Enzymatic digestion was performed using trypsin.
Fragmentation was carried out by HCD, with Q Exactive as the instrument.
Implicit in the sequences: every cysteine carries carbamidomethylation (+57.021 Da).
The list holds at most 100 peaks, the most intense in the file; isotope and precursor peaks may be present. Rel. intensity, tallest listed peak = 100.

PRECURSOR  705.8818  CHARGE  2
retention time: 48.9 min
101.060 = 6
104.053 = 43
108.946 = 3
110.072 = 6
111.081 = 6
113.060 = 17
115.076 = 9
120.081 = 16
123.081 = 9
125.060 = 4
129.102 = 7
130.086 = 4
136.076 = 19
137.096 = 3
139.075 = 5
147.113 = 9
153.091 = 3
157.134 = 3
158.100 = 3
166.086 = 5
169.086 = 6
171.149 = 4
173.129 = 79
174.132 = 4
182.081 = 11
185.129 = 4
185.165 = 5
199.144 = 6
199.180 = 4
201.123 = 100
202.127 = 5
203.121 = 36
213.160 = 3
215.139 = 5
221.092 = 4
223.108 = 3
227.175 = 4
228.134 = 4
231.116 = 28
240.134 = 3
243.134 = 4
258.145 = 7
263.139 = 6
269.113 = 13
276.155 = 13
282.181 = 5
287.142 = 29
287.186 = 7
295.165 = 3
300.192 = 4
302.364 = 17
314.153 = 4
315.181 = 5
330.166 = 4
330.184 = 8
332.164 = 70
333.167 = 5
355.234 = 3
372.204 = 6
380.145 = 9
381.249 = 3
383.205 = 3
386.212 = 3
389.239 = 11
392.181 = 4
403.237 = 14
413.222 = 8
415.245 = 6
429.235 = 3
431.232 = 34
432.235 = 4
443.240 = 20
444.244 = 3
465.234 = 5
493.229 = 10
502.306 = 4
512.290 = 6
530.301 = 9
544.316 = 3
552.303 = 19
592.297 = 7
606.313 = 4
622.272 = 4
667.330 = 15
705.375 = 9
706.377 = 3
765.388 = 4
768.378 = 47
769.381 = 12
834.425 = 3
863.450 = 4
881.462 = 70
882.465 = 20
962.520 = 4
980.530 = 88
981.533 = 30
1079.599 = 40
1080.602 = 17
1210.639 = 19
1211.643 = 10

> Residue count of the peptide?
The peptide is 12 residues long.

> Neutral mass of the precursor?
With 1.00728 as the proton mass, (m/z − 1.00728) × 2 = 1409.749 Da.

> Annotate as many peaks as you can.
147.11 y1; 276.16 y2; 389.24 y3; 552.30 y4; 667.33 y5; 768.38 y6; 881.46 y7; 980.53 y8; 1079.60 y9; 1210.64 y10; 201.12 b2; 332.16 b3; 431.23 b4; 530.30 b5; 129.10 y1-H2O; 130.09 y1-NH3; 258.15 y2-H2O; 863.45 y7-H2O; 962.52 y8-H2O; 314.15 b3-H2O; 413.22 b4-H2O; 512.29 b5-H2O; 173.13 a2; 403.24 a4; 502.31 a5; 171.15 int(VV-CO); 185.17 int(VL-CO); 199.14 int(VV); 203.12 int(MV-CO); 213.16 int(VL); 215.14 int(LT); 231.12 int(MV); 243.13 int(IE); 330.17 int(LTD); 330.18 int(MVV); 380.15 int(TDY); 392.18 int(DYI); 429.24 int(VLTD); 493.23 int(LTDY); 104.05 Imm-M; 136.08 Imm-Y; 174.13 a2 13C; 202.13 b2 13C; 333.17 b3 13C; 432.24 b4 13C; 769.38 y6 13C; 882.47 y7 13C; 981.53 y8 13C; 1080.60 y9 13C; 1211.64 y10 13C

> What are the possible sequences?
SLMVVLTDYIEK
Confidence: high

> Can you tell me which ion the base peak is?
m/z 201.123 corresponds to b2, i.e. the first 2 residues (SL), charge 1+.

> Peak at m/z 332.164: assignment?
At m/z 332.164: b3, corresponding to the first 3 residues (SLM), charge 1+.

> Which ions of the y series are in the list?
y1, y2, y3, y4, y5, y6, y7, y8, y9 and y10.